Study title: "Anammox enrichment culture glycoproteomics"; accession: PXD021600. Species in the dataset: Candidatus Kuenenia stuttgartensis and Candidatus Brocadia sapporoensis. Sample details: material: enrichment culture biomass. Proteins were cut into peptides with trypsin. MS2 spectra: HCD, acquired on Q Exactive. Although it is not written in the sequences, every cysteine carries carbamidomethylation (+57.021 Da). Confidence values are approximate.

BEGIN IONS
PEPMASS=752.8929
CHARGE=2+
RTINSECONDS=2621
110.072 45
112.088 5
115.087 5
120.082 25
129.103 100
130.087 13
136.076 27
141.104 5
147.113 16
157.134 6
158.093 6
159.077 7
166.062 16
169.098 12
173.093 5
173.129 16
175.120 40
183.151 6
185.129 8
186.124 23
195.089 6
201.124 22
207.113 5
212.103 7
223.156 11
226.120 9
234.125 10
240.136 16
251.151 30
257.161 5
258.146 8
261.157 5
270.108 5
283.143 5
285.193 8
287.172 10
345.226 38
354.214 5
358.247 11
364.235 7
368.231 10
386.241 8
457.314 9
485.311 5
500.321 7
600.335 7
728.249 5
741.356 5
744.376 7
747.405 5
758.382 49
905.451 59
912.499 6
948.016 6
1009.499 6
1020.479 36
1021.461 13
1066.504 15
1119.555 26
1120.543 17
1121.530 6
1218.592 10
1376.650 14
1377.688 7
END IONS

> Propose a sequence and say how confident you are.
KGTVVDFPNSDAVR
Match confidence: confident, 99%

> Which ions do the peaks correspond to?
m/z 175.120: y(1)
m/z 345.226: y(3)
m/z 758.382: y(7)
m/z 905.451: y(8)
m/z 1020.479: y(9)
m/z 1119.555: y(10)
m/z 186.124: b(2)
m/z 287.172: b(3)
m/z 386.241: b(4)
m/z 485.311: b(5)
m/z 600.335: b(6)
m/z 747.405: b(7)
m/z 158.093: y(1)-NH3
m/z 257.161: y(2)-NH3
m/z 741.356: y(7)-NH3
m/z 169.098: b(2)-NH3
m/z 368.231: b(4)-H2O
m/z 358.247: a(4)
m/z 457.314: a(5)
m/z 744.376: precursor-NH3 2+
m/z 159.077: int. GT
m/z 173.129: int. TV-CO
m/z 201.124: int. TV
m/z 212.103: int. PN
m/z 240.136: int. GTV-H2O
m/z 258.146: int. GTV
m/z 112.088: R-NH3 immonium
m/z 120.082: F immonium

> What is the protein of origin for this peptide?
Rhamnogalacturonan lyase domain-containing protein (kustd1699, Q1PZD9, Kuenenia stuttgartiensis), residues 141 to 154; the same sequence is also encoded elsewhere (other genes: 3).

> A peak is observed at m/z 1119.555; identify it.
m/z 1119.555 is y(10): the last 10 residues (VDFPNSDAVR), charge 1+.

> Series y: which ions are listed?
y1, y3, y7, y8, y9 and y10.

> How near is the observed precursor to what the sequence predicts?
Theoretical m/z 752.8914; mass error +2.1 ppm.